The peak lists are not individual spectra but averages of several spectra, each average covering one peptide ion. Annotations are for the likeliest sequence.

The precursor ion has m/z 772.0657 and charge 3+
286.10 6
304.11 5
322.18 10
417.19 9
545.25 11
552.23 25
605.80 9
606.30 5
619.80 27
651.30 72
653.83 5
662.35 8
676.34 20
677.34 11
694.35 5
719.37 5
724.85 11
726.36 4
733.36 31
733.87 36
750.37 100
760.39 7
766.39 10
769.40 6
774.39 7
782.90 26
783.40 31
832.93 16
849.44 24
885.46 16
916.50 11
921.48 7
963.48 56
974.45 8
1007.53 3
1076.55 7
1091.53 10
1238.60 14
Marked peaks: [(322.18, "y(2)"), (552.23, "y(4)"), (651.30, "y(5)"), (750.37, "y(6)"), (849.44, "y(7)"), (963.48, "y(8)"), (1076.55, "y(9)"), (885.46, "y(15)(2+)"), (304.11, "b(3)"), (417.19, "b(4)"), (545.25, "b(5)"), (1091.53, "b(10)"), (1238.60, "b(11)"), (619.80, "b(11)(2+)"), (676.34, "b(12)(2+)"), (733.36, "b(13)(2+)"), (782.90, "b(14)(2+)"), (286.10, "b(3)-H2O"), (724.85, "b(13)-NH3(2+)"), (774.39, "b(14)-NH3(2+)"), (766.39, "p-NH3(3+)"), (694.35, "internal PHVVNF"), (733.87, "b(13)(2+)+i"), (783.40, "b(14)(2+)+i")]
Best match: SSELQPHVVNFLNVVVDN[Deamidated]FR
Estimated probability: 99%
Modified residues: deamidation on N18
Molecular formula: C104H160N28O32
Calculated mass: 2313.1753 Da
Cleavages seen: 11 of 19
Residues whose order the peaks leave open: S1-E3, P6-N10, D17-N18, F19-R20

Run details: Sample from Zea mays. MS/MS fragmentation: CID.